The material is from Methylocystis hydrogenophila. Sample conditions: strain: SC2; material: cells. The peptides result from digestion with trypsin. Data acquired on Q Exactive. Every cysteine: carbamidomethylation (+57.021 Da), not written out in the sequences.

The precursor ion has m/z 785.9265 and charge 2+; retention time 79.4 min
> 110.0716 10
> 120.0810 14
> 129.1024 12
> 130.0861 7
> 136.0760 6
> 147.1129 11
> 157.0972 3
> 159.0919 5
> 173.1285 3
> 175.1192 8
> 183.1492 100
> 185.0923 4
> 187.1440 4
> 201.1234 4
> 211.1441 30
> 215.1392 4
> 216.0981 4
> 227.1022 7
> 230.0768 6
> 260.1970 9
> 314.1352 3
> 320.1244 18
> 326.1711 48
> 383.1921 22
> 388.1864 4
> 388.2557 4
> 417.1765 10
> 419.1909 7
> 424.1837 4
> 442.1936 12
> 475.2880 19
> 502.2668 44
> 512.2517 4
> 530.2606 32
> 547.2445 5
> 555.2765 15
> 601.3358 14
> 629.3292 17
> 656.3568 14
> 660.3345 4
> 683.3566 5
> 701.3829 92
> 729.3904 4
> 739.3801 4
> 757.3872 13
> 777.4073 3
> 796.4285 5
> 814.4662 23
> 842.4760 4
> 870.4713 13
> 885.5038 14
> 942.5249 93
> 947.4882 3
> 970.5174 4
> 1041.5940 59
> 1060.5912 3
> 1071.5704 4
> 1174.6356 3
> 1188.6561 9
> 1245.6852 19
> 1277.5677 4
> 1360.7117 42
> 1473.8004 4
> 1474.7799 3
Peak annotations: 147.1129: y1, 260.1970: y2, 388.2557: y3, 475.2880: y4, 701.3829: y6, 814.4662: y7, 885.5038: y8, 942.5249: y9, 1041.5940: y10, 1188.6561: y11, 1245.6852: y12, 1360.7117: y13, 1473.8004: y14, 211.1441: b2, 326.1711: b3, 383.1921: b4, 530.2606: b5, 629.3292: b6, 757.3872: b8, 870.4713: b9, 129.1024: y1-18, 130.0861: y1-17, 512.2517: b5-18, 739.3801: b8-18, 183.1492: a2, 502.2668: a5, 601.3358: a6, 729.3904: a8, 842.4760: a9, 777.4073: precursor-17^2, 157.0972: internal VG, 216.0981: internal SQ, 227.1022: internal PE, 314.1352: internal PES, 320.1244: internal DGF, 419.1909: internal DGFV, 442.1936: internal PESQ, 555.2765: internal PESQI, 120.0810: imm F
Peptide call: PIDGFVGALPESQIK [secure, 99%]
Molecular formula: C72H115N17O22; Precursor error: -1.2 ppm; Intensity explained: 87%; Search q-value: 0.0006; Precursor neutral mass: 1569.838 Da; Order not shown by the fragments: P10-E11